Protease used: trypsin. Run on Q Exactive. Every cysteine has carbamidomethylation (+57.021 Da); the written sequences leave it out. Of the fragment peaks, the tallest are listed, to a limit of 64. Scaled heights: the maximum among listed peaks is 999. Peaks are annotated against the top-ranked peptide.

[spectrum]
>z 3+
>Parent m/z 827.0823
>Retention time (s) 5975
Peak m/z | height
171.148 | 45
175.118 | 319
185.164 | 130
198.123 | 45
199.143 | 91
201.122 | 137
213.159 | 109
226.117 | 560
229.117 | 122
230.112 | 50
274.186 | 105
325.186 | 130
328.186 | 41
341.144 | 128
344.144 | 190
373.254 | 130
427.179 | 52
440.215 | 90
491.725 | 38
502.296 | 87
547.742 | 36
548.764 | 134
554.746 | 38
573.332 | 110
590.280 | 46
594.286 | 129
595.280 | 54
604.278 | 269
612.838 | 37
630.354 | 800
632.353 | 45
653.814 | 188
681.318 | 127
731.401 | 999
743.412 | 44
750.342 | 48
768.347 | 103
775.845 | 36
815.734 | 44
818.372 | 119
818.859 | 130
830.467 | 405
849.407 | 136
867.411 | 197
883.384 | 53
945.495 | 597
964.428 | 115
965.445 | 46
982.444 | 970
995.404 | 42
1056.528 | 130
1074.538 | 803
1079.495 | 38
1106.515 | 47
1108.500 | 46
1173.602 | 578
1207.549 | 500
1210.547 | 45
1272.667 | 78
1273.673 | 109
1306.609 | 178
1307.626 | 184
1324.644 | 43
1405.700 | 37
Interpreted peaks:
171.15: internal-VV-CO
175.12: y(1)
185.16: a(2)
198.12: internal-PQ-CO
199.14: internal-VV
201.12: internal-VT
213.16: b(2)
226.12: internal-PQ
229.12: internal-LD
230.11: internal-TGA
274.19: y(2)
325.19: internal-PQV
328.19: b(3)
341.14: internal-DPQ
344.14: internal-VED
373.25: y(3)
440.22: internal-VDPQ
491.73: b(9)++
502.30: y(4)
573.33: y(5)
594.29: b(5)
595.28: b(11)-H2O++
604.28: b(11)++
630.35: y(6)
653.81: b(12)++
681.32: b(6)
731.40: y(7)
750.34: b(7)-H2O
768.35: b(7)
830.47: y(8)
849.41: b(8)-H2O
867.41: b(8)
945.50: y(9)
964.43: b(9)-H2O
982.44: b(9)
1056.53: y(10)-H2O
1074.54: y(10)
1079.50: b(10)
1173.60: y(11)
1207.55: b(11)
1272.67: y(12)
1273.67: y(12) isotope
1306.61: b(12)
1405.70: b(13)
Match: VLDEHSSVDPQVVEDVTGAEVVR, 0.99
Formula: C105H171N29O40; Calculated monoisotopic mass: 2478.2238 Da; Bonds covered: 20 of 22; Precursor neutral mass: 2478.225 Da; Stretches of unproven order: V1-L2, E4-H5